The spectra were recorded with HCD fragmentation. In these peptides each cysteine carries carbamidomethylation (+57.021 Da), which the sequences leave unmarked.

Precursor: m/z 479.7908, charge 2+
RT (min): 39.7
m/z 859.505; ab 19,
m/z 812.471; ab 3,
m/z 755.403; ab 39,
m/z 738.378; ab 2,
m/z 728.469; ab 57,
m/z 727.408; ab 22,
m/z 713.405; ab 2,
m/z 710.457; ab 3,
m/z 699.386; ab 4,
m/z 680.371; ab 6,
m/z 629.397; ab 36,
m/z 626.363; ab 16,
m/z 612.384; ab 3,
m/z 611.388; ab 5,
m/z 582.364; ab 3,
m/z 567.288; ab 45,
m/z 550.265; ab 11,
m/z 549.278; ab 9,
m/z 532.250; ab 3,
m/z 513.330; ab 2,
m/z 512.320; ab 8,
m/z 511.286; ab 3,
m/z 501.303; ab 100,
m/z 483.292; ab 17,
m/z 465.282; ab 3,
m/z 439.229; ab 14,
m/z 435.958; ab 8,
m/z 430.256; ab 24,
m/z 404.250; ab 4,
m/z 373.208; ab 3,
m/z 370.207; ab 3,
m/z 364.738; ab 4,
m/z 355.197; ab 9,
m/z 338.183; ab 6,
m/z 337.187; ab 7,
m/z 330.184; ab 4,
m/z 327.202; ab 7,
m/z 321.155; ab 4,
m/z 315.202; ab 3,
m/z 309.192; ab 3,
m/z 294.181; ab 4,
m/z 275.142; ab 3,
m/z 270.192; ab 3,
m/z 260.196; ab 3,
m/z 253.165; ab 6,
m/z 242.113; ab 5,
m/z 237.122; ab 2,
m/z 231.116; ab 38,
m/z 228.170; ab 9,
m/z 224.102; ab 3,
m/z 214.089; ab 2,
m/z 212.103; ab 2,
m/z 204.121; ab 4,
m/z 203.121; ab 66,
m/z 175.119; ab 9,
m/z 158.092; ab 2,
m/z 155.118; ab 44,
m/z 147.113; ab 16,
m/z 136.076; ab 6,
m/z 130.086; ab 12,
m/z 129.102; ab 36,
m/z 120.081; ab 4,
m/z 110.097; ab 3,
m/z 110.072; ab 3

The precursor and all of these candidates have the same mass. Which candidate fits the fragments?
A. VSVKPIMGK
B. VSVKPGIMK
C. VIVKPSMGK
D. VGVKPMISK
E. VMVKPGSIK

Choice E, VMVKPGSIK.

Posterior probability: 0.99
What each peak is: y1-H2O = 129.102 | y1-NH3 = 130.086 | y1 = 147.113 | a2 = 203.121 | internal PGS-H2O = 224.102 | internal VK = 228.170 | b2 = 231.116 | internal PGS = 242.113 | y2 = 260.196 | y6^2 = 315.202 | b3 = 330.184 | internal PGSI = 355.197 | y7^2 = 364.738 | internal KPGS = 370.207 | y4 = 404.250 | y8^2 = 430.256 | y5-H2O = 483.292 | y5 = 501.303 | y6-H2O = 611.388 | y6 = 629.397 | b7 = 699.386 | y7-H2O = 710.457 | y7 = 728.469 | b8 = 812.471 | y8 = 859.505